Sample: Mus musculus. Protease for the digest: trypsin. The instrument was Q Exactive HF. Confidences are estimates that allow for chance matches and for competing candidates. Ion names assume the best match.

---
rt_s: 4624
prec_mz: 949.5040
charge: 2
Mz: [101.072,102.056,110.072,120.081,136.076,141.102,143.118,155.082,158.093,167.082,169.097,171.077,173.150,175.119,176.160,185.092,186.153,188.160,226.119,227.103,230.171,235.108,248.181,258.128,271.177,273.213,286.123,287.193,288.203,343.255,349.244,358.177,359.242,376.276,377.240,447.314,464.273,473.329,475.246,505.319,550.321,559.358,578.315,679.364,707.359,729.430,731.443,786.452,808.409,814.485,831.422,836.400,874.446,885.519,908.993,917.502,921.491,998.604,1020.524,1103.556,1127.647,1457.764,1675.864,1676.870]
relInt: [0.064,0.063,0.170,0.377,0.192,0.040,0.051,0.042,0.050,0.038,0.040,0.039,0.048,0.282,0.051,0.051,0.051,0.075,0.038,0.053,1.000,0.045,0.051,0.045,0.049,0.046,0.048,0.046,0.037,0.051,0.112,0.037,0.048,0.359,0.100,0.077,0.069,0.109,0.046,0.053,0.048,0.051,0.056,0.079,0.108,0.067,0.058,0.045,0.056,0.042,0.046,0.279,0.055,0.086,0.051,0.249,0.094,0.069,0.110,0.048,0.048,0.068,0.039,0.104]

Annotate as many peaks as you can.
y1 +R (175.119), y2 +L (288.203), y3 +A (359.242), y5 +VT (559.358), y7 +AT (731.443), b1 +(+229.16)-F (377.240), b2 +S (464.273), b3 +N (578.315), b4 +E (707.359), b5 +E (836.400), b7 +IA (1020.524), y1-NH3 (158.093), y2-NH3 (271.177), y8-CH4SO (814.485), y9-CH4SO (885.519), y10-CH4SO (998.604), y11-CH4SO (1127.647), y14-CH4SO (1457.764), b8-CH4SO (1103.556), a1 (349.244), a3 (550.321), a4 (679.364), a5 (808.409), precursor-CH4SO++ (917.502), E immonium (102.056), F immonium (120.081), whole tag (230.171)

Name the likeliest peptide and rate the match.
(+229.16)-FSNEEIAM(+15.99)ATVTALR (confidence 0.99)

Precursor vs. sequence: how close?
Using the theoretical m/z of 949.4982, one obtains an error of +6.1 ppm.

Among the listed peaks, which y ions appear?
y1, y2, y3, y5 and y7.

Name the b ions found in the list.
b1, b2, b3, b4, b5 and b7.